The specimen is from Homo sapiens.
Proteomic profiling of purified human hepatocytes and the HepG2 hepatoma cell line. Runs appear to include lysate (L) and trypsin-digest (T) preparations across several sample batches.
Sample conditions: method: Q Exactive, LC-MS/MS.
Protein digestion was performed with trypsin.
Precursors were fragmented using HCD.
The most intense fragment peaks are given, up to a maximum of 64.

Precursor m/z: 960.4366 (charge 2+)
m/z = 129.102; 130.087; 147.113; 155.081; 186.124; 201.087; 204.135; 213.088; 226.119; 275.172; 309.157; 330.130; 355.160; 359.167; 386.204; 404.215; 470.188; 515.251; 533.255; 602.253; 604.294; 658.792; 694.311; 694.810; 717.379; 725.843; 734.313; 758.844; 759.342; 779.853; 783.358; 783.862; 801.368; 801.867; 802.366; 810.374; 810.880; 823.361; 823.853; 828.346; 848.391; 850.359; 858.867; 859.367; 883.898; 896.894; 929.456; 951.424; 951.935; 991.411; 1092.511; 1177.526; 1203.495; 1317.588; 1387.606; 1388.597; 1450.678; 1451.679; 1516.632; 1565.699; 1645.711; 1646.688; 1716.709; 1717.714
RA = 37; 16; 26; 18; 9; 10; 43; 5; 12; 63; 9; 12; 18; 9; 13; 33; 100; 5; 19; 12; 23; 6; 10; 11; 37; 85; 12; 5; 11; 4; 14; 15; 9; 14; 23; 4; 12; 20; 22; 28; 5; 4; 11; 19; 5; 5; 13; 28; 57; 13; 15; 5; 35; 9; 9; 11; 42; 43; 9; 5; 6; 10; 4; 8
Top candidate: PGAEN[+0.9840]SRDYPDLAEEAGK
Posterior probability: 99%
Not ruled out: -
Modifications: deamidation on N5; Formula: C80H122N22O33; Matched intensity: 85%; Backbone bonds with an ion: 13 of 17; Protein: Sterol carrier protein 2 (SCP2, P22307); Location: 27-44; Protein's organism: Homo sapiens
Matched peaks:
- 147.113: y1
- 204.135: y2
- 275.172: y3
- 404.215: y4
- 533.255: y5
- 604.294: y6
- 717.379: y7
- 929.456: y9
- 1092.511: y10
- 1450.678: y13
- 725.843: y13++
- 1565.699: y14
- 783.358: y14++
- 155.081: b2
- 226.119: b3
- 355.160: b4
- 470.188: b5
- 828.346: b8
- 991.411: b9
- 1203.495: b11
- 602.253: b11++
- 658.792: b12++
- 1387.606: b13
- 694.311: b13++
- 1516.632: b14
- 758.844: b14++
- 1645.711: b15
- 823.361: b15++
- 1716.709: b16
- 858.867: b16++
- 129.102: y1-H2O
- 130.087: y1-NH3
- 186.124: y2-H2O
- 386.204: y4-H2O
- 515.251: y5-H2O
- 850.359: b16-NH3++
- 951.424: precursor-H2O++
- 951.935: precursor-NH3++
- 201.087: int AE
- 213.088: int PD
- 330.130: int AEE
- 359.167: int N[+0.9840]SR
- 694.810: b13++ iso1
- 783.862: y14++ iso1
- 859.367: b16++ iso1
- 1451.679: y13 iso1